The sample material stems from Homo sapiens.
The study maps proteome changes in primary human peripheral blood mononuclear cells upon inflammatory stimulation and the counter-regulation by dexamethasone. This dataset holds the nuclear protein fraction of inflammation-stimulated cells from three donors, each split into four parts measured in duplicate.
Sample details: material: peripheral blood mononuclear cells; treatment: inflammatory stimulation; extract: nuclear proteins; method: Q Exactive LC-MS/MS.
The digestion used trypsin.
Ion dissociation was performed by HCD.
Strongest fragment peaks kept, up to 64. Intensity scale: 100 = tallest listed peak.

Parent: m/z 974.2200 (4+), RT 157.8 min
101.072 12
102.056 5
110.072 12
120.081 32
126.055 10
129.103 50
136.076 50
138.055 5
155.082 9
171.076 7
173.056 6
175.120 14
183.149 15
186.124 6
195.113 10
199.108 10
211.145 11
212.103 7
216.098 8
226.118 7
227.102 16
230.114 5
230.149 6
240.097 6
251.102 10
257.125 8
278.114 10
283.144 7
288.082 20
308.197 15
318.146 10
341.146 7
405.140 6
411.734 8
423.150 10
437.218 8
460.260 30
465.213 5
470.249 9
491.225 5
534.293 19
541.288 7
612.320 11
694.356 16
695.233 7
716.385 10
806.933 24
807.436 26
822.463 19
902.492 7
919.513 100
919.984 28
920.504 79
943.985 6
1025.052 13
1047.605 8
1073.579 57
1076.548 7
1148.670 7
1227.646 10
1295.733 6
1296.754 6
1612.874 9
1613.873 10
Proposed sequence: GDDYFNYNVQQTSTNPPLPEPGYFTKPPIAAHASR selected as M+1 (high)
Molecular formula: C176H254N46O55
Calculated mass: 3891.8493 Da
Bonds covered: 15 of 34
Fragment assignments: 101.072 -> Q immonium; 102.056 -> E immonium; 110.072 -> H immonium; 120.081 -> F immonium; 136.076 -> Y immonium; 155.082 -> internal PG; 173.056 -> b2; 175.120 -> y1; 183.149 -> internal PL-28; 195.113 -> internal PP; 199.108 -> internal PE-28; 211.145 -> internal PL; 212.103 -> internal NP; 216.098 -> internal TN; 227.102 -> internal PE; 230.114 -> internal QT; 230.149 -> internal TK; 257.125 -> internal QQ; 278.114 -> internal NY; 288.082 -> b3; 308.197 -> internal PPL; 318.146 -> internal PGY; 411.734 -> y8^2; 460.260 -> y9^2; 465.213 -> internal PGYF; 470.249 -> y4; 491.225 -> internal NYNV; 534.293 -> internal PPLPE; 541.288 -> y5; 612.320 -> y6; 694.356 -> internal PGYFTK; 695.233 -> b6-17; 806.933 -> y15^2; 807.436 -> y15^2 iso1; 822.463 -> y8; 902.492 -> y9-17; 919.513 -> y9; 919.984 -> y17^2; 1025.052 -> y19^2; 1047.605 -> y10; 1073.579 -> y20^2; 1148.670 -> y11; 1295.733 -> y12; 1612.874 -> y15; 1613.873 -> y15 iso1